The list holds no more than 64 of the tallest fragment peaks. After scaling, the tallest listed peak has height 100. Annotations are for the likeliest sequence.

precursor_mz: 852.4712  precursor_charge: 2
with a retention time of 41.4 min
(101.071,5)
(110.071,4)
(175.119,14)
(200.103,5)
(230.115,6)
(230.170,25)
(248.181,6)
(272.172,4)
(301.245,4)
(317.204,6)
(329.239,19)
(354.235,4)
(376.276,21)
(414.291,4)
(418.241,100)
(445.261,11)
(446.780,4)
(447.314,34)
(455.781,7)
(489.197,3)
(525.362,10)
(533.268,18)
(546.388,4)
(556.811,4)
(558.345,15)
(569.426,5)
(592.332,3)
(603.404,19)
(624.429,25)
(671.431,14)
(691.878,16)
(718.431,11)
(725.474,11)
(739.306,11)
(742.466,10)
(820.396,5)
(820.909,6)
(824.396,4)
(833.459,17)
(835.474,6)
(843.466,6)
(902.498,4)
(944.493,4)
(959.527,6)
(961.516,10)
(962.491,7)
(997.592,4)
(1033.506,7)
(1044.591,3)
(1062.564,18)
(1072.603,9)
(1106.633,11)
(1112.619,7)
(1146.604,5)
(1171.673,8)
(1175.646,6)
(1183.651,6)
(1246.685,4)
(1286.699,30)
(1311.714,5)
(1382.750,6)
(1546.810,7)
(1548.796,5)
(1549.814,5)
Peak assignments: [(175.119, "y(1)"), (230.170, "cleaved tag"), (317.204, "b(1)"), (418.241, "y(4)"), (445.261, "b(3)"), (533.268, "y(5)"), (558.345, "b(4)"), (671.431, "b(5)"), (742.466, "b(6)"), (843.466, "precursor-H2O++"), (902.498, "b(7)"), (959.527, "b(8)"), (1033.506, "y(10)"), (1072.603, "b(9)"), (1146.604, "y(11)"), (1171.673, "b(10)"), (1286.699, "b(11)")]
Rank 1: (tmt)-SGALLAC(cam)GIVN(deam)SGVR
P(correct): 99%
Formula: C69[13C]4H127N20[15N]O23S
Matched intensity: 42%
Protein match: 26S proteasome non-ATPase regulatory subunit 2 (Psmd2, Q4FZT9)
Position in protein: 442-456
Protein's organism: Rattus norvegicus

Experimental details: The sample was obtained from Rattus norvegicus. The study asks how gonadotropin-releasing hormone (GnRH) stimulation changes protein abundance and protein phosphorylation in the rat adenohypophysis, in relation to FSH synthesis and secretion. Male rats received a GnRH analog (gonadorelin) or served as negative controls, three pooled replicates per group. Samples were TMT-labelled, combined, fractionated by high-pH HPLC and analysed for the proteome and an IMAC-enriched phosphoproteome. Experimental condition: material: adenohypophysis; multiplexed conditions: negative control and GnRH (gonadorelin) treated. For digestion, trypsin was used. Precursors were fragmented using HCD; instrument: Q Exactive HF.